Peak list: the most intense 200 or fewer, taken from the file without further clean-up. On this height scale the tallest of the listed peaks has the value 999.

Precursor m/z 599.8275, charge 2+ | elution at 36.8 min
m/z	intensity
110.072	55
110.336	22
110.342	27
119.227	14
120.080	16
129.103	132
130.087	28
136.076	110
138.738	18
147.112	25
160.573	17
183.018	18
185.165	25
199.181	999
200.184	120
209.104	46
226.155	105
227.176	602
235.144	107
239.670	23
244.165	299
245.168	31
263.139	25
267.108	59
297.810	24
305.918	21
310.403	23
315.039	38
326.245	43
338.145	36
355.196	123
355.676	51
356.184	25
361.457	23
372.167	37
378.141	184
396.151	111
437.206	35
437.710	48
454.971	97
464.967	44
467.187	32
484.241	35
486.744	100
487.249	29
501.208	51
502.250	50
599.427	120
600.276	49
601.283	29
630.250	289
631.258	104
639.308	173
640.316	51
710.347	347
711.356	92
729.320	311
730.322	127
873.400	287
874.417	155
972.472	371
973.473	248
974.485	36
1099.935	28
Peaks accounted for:
* 147.112 = y1 +K
* 244.165 = y2 +P
* 502.250 = y4 +Q[+0.9840]E
* 639.308 = y5 +H
* 710.347 = y6 +A
* 355.676 = y6²⁺
* 873.400 = y7 +Y
* 437.206 = y7²⁺
* 972.472 = y8 +V
* 486.744 = y8²⁺
* 227.176 = b2 +LI
* 326.245 = b3 +V
* 129.103 = y1-H2O
* 130.087 = y1-NH3
* 226.155 = y2-H2O
* 355.196 = y3-H2O
* 356.184 = y3-NH3
* 484.241 = y4-H2O
* 199.181 = a2
* 209.104 = int. AH
* 235.144 = int. VY-CO
* 263.139 = int. VY
* 267.108 = int. HQ[+0.9840]
* 338.145 = int. AHQ[+0.9840]
* 372.167 = int. YAH
* 378.141 = int. HQ[+0.9840]E-H2O
* 396.151 = int. HQ[+0.9840]E
* 467.187 = int. AHQ[+0.9840]E
* 501.208 = int. YAHQ[+0.9840]
* 110.072 = imm H
* 136.076 = imm Y
* 200.184 = a2 isotope
* 245.168 = y2 isotope
* 487.249 = y8²⁺ isotope
* 640.316 = y5 isotope
* 711.356 = y6 isotope
* 973.473 = y8 isotope
Candidate peptides: {"LIVYAHQ[+0.9840]EPK": "almost certain"}
Elemental formula: C56H87N13O16
Calculated monoisotopic mass: 1197.6394 Da
Precursor error: +0.9 ppm
Bond coverage: 7 of 9
Protein match: Ribosyldihydronicotinamide dehydrogenase [quinone] (NQO2, P16083)
Residues: 7-16
Taxon: Homo sapiens
Stretches of unproven order: Q7-E8

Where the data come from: organism=Homo sapiens. Fragmentation used: HCD.